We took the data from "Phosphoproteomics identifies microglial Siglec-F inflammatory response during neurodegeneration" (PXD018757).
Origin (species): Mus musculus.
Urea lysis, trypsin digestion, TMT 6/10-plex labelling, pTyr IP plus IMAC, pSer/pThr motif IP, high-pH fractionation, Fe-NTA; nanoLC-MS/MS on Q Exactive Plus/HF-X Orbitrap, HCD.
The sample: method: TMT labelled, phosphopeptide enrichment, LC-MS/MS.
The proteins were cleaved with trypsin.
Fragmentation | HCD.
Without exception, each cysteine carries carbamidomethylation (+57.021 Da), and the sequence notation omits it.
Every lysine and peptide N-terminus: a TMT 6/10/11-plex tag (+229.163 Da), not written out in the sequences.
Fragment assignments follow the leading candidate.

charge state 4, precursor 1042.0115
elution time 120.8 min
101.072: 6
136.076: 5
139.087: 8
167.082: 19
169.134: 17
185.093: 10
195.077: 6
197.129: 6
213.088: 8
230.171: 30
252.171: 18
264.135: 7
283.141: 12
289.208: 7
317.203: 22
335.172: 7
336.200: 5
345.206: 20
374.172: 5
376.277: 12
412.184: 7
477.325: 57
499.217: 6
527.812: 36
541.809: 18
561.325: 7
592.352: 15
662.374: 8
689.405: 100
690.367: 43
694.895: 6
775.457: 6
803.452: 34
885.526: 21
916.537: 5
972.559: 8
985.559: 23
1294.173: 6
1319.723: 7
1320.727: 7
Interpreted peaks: {"689.41": "y4", "477.33": "y2", "690.37": "b4", "803.45": "b5", "230.17": "tag ion", "985.56": "b7-98", "317.20": "b1", "885.53": "y6", "345.21": "y4(2+)", "167.08": "int(PS-18)", "169.13": "int(VP-28)", "592.35": "y3", "376.28": "y1", "283.14": "int(PGQ)", "185.09": "int(PS)", "213.09": "int(PD)", "662.37": "a4", "972.56": "y7", "561.33": "b3", "412.18": "int(PGQE)", "289.21": "a1", "101.07": "Imm-Q", "775.46": "a5", "197.13": "int(VP)", "499.22": "int(PGQES)", "916.54": "b6", "374.17": "int(PFE)", "336.20": "y4-18(2+)"}
Candidate sequences:
  SPFEIIS[+79.9663]PPAS[+79.9663]PPEM[+15.9949]TGQRVPSAPGQESPVPDTK (prob. 0.60)
  SPFEIIS[+79.9663]PPASPPEM[+15.9949]TGQRVPS[+79.9663]APGQESPVPDTK (prob. 0.15)
  SPFEIIS[+79.9663]PPASPPEM[+15.9949]T[+79.9663]GQRVPSAPGQESPVPDTK (prob. 0.10)
Too few site-determining ions to place the modification firmly.
From protein: Microtubule-associated protein 1A (Map1a, Q9QYR6)
Protein positions: 1762-1795
Neutral mass: 4164.017 Da